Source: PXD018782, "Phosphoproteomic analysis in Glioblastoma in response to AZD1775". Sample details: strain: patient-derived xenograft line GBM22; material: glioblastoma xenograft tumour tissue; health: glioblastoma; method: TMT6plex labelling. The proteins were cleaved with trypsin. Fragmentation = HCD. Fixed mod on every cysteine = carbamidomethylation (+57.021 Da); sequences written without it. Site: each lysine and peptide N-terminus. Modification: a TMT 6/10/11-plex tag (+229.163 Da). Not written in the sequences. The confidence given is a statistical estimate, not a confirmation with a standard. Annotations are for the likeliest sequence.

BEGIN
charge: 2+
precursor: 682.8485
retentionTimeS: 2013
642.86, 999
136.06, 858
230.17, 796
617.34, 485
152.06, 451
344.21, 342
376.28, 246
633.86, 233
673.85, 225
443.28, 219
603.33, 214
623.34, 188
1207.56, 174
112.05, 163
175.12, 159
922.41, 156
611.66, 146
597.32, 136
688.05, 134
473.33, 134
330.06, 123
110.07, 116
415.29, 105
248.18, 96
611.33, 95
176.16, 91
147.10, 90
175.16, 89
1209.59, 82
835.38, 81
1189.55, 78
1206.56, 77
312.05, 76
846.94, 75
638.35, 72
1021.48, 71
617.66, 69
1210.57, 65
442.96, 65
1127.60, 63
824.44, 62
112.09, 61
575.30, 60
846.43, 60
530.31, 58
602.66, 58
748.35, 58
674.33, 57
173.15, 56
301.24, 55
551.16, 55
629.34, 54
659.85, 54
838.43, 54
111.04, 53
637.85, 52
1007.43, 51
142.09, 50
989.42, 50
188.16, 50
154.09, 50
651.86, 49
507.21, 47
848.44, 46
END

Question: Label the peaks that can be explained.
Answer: y1 +K at 376.28; y3 +Y[Phospho]E at 748.35; y4 +S at 835.38; y5 +S at 922.41; y6 +V at 1021.48; b1 +N at 344.21; b2 +V at 443.28; b3 +S at 530.31; b6 +SY[Phospho]E at 989.42; a2 at 415.29; parent-H3PO4++ at 633.86; parent-H2O++ at 673.85; parent-NH3++ at 674.33; tag ion at 230.17

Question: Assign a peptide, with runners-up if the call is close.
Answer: NVSSY[Phospho]EK, probability 99%

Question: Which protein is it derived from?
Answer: Protein kinase C and casein kinase substrate in neurons protein 2 (PACSIN2, Q9UNF0), residues 384 to 390.